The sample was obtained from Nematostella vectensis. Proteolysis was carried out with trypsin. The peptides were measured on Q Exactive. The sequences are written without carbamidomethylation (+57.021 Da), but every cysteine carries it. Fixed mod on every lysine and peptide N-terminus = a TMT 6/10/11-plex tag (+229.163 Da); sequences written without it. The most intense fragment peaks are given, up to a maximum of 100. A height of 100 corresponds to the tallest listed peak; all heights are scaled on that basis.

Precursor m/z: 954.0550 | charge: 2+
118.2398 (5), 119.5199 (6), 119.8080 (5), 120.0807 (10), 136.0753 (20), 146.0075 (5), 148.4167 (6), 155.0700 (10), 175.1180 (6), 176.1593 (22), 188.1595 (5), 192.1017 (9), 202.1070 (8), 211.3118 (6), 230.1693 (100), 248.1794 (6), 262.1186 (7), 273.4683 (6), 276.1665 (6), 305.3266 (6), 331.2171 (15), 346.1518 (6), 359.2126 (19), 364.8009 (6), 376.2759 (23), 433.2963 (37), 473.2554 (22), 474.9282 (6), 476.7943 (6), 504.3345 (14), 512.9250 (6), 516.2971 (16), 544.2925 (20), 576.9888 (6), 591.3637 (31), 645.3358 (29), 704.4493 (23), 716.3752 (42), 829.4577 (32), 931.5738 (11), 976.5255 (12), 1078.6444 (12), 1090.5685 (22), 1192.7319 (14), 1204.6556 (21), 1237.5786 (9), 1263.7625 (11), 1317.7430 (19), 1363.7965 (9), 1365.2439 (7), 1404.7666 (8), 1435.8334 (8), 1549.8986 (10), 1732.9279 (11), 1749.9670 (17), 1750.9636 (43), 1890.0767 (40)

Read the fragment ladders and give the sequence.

A neutral mass of 1906.095 Da follows from the precursor at m/z 954.0550 with charge 2+.

y-ion ladder, read starting at the C-terminus, from H2O plus a proton (19.018):
y1 376.2759: +357.2581 = K(+229.16)
y2 433.2963: +57.0204 = G
y3 504.3345: +71.0382 = A
y4 591.3637: +87.0292 = S
y5 704.4493: +113.0856 = L/I
y7 931.5738: +227.1245 = a gap that may be A + R, or L/I + N, or Q + V (this step gives no order)
y8 1078.6444: +147.0706 = F
y(n) 1363.7965: +285.1521 = a gap that may be E + R, or V + W (this step gives no order)
Spacing between the final y ion and MH+: 543.31 = a gap that may be Q + W, after taking off the terminal +229.16 (this step gives no order)

b ions, from the N-terminus, starting at a proton (1.007):
b1 359.2126: +358.2053 = E with the terminal +229.16
b2 473.2554: +114.0428 = N
b3 544.2925: +71.0371 = A
b4 645.3358: +101.0433 = T
b5 716.3752: +71.0394 = A
b6 829.4577: +113.0825 = L/I
b7 976.5255: +147.0678 = F
b8 1090.5685: +114.0430 = N

Given the precursor mass, the b ion at 1090.5685 and the y ion at 704.4493 break bonds that are 113.09 apart: L/I

The matching peptide is ENATALFNLISAGK; 1906.093 Da is its calculated mass. Telling L from I takes more than these masses.

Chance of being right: 0.99
Marked peaks:
* 376.28 = y1 +K
* 433.30 = y2 +G
* 504.33 = y3 +A
* 591.36 = y4 +S
* 704.45 = y5 +I
* 931.57 = y7 +NL
* 1078.64 = y8 +F
* 1363.80 = y11 +TAL
* 359.21 = b1 +E
* 473.26 = b2 +N
* 544.29 = b3 +A
* 645.34 = b4 +T
* 716.38 = b5 +A
* 829.46 = b6 +L
* 976.53 = b7 +F
* 1090.57 = b8 +N
* 331.22 = a1
* 516.30 = a3
* 262.12 = int. FN
* 120.08 = imm. F
* 230.17 = whole tag